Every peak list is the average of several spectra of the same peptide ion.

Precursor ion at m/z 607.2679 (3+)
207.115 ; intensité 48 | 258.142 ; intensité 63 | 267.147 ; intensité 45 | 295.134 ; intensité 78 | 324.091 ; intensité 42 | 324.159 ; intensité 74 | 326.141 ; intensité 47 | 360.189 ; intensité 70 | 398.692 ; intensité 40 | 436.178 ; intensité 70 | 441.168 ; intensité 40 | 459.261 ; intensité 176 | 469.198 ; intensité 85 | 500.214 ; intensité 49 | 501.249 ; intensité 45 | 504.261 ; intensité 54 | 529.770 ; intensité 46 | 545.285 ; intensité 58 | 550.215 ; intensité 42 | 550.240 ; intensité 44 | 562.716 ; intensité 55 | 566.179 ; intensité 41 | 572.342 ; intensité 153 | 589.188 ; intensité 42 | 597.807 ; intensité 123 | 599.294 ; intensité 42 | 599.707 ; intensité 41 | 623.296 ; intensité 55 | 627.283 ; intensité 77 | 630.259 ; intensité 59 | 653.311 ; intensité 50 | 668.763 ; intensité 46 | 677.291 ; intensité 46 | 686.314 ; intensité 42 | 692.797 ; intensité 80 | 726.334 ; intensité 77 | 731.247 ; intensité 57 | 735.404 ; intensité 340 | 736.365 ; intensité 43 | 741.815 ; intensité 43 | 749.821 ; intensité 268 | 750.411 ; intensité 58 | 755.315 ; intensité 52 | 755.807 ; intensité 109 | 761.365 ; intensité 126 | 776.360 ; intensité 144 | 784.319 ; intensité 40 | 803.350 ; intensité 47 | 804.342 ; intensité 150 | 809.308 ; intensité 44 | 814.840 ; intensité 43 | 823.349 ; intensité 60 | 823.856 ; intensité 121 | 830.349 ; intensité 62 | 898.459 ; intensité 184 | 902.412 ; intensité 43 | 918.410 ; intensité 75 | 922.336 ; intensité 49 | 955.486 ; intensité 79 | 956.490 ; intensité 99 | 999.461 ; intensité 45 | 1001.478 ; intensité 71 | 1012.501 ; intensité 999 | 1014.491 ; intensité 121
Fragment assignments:
mz,ion
504.261,y4
761.365,y6 +AW
898.459,y7 +H
627.283,y10 2+ +MSH
692.797,y11 2+ +M
749.821,y12 2+ +N
500.214,y12 3+
823.349,y13 2+ +F
436.178,b4
922.336,b8
258.142,y2-H2O
814.840,y13-NH3 2+
Candidates, best first:
- SSFNMMSHHAWEVEK - secure, 99%
Modified residues: none
Theoretical neutral mass: 1818.7818 Da
Order not shown by the fragments: M6-H8, A10-W11, E12-K15

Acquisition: Sample origin: Zea mays. The data were collected using CID fragmentation.